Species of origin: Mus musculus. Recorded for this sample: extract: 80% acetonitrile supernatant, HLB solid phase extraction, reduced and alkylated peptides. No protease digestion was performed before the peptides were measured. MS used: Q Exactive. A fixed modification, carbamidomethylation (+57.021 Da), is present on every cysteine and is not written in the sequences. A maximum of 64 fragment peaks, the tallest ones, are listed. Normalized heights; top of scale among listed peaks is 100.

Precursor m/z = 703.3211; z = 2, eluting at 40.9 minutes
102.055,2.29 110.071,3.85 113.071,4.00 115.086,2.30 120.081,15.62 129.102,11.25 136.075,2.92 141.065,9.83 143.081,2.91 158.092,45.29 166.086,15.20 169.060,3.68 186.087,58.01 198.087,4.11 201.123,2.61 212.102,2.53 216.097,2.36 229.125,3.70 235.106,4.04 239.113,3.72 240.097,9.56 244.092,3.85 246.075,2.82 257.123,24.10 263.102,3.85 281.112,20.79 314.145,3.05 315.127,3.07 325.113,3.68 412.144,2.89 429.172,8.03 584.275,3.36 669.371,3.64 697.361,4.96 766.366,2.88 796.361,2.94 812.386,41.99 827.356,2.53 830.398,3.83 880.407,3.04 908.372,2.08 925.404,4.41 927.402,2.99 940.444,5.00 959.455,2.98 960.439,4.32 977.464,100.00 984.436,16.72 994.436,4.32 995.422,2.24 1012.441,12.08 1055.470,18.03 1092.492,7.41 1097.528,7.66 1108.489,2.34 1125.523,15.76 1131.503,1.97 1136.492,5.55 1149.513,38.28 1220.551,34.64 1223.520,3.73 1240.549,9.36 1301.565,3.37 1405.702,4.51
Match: NAAGDPNRESLDF (near certain)
Mods: none
Formula: C58H88N18O23
Theoretical neutral mass: 1404.6270 Da
Precursor mass error: +0.5 ppm
Intensity explained: 76%
Bond coverage: 11 of 12
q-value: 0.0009
From protein: Islet amyloid polypeptide (Iapp, P12968)
Residues: 78-90
Species: Mus musculus
Measured neutral mass: 1404.628 Da
Residues the ladder does not order: N1-A2
Ion assignments:
- y8, 977.464
- b2, 186.087
- a2, 158.092
- y10, 1149.513
- y11, 1220.551
- b3, 257.123
- y2, 281.112
- b11, 1125.523
- Imm-F, 120.081
- y1, 166.086
- b10, 1012.441
- b3-NH3, 240.097
- b12, 1240.549
- b5, 429.172
- a11, 1097.528
- y9, 1092.492
- int. PNRESL, 697.361
- b9, 925.404
- y8-NH3, 960.439
- b10-H2O, 994.436
- int. AGD, 244.092
- y2-H2O, 263.102
- b12-NH3, 1223.520
- b3-H2O, 239.113
- a3, 229.125
- b2-NH3, 169.060
- int. PNRES, 584.275
- int. AAGD, 315.127
- b4, 314.145
- y7, 880.407
- y8-H2O, 959.455
- b8, 796.361
- int. AA, 143.081
- b5-NH3, 412.144
- y6, 766.366
- int. SL, 201.123
- int. PN, 212.102
- b11-NH3, 1108.489
- int. AA-CO, 115.086
- Imm-E, 102.055
- b10-NH3, 995.422
- y10-H2O, 1131.503